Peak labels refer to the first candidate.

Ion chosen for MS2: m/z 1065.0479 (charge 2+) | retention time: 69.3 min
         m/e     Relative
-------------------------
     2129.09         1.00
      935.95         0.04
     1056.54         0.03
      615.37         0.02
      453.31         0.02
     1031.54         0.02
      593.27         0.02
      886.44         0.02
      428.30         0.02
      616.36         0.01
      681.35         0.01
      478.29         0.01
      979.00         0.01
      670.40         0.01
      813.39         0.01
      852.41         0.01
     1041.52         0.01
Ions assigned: {"615.37": "y5", "1031.54": "y9", "1056.54": "parent-NH3²⁺", "2129.09": "parent"}
Proposed peptide: LLLSANGYHEIGMDHFALK (60%)
Observed mass: 2128.081 Da

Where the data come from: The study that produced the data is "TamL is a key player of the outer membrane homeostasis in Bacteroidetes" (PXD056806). Sample: Flavobacterium johnsoniae. Peptides were generated by digestion with trypsin. The measurements were made on timsTOF Pro.